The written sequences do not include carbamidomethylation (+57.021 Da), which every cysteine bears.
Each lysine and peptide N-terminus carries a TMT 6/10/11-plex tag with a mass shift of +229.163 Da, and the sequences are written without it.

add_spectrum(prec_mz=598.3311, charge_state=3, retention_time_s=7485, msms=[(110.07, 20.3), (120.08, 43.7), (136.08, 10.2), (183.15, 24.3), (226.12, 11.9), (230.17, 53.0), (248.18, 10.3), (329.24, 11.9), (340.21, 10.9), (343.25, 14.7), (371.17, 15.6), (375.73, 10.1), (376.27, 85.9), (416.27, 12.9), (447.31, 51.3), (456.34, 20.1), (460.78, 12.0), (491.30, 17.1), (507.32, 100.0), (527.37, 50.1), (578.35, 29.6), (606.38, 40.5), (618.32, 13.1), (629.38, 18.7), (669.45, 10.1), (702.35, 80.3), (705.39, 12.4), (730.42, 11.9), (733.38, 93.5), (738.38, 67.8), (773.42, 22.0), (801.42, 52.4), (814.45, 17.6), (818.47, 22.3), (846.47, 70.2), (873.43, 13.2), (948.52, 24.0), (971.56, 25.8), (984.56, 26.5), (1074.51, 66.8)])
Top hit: VEEDVASDLVMK
Est. probability: 99%
Modified residues: only the fixed ones
Precursor mass error: +1.2 ppm
Bonds covered: 7 of 11
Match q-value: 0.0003
Protein match: UDP-glucose glycoprotein glucosyltransferase 1 (UGGT1, A0ABI7YAP5)
Location: 938-949
Taxon: Felis catus
Measured neutral mass: 1791.971 Da
Residues the ladder does not order: E2-D4, A6-D8
Fragment matches: y1 at 376.27, y2 at 507.32, y3 at 606.38, b1 at 329.24, b4 at 702.35, b5 at 801.42, b8 at 1074.51, a5 at 773.42, cleaved tag at 230.17

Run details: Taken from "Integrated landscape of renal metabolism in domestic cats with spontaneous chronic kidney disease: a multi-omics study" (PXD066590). The sample under study is from Felis catus. Experimental condition: material: kidney cortex. The peptides result from digestion with trypsin. What were the spectra measured on? Orbitrap Fusion Lumos.